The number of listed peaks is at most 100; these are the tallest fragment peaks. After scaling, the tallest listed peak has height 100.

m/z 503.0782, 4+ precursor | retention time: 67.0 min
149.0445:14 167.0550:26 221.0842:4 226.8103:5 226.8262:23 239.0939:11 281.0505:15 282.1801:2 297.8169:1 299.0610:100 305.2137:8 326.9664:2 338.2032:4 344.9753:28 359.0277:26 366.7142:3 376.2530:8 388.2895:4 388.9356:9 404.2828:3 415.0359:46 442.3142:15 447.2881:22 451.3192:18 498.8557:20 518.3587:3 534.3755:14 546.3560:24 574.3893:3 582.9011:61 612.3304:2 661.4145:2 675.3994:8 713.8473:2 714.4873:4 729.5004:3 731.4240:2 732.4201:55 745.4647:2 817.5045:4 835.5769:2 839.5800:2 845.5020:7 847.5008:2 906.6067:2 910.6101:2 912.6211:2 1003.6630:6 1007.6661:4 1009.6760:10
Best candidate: [TMTpro]-AAVEGIPALK[TMTpro]K[TMTpro]
ID confidence: almost certain
Competing matches: n/a
PTMs: a TMTpro tag on the N-terminus, a TMTpro tag on K10 and a TMTpro tag on K11
Calculated mass: 2008.2866 Da
Error: -1.5 ppm
Bonds covered: 10 of 10
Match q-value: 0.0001
Observed mass: 2008.284 Da
Ion assignments: 451.3192 y1 | 442.3142 y2^2 | 498.8557 y3^2 | 534.3755 y4^2 | 582.9011 y5^2 | 388.9356 y5^3 | 376.2530 b1 | 447.2881 b2 | 546.3560 b3 | 675.3994 b4 | 732.4201 b5 | 845.5020 b6 | 574.3893 y5-NH3^2 | 518.3587 a3 | 817.5045 a6 | 282.1801 int IPA | 714.4873 int PALK[TMTpro] | 305.2137 cleaved tag

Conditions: Digestion: trypsin. Spectra from Orbitrap Fusion Lumos.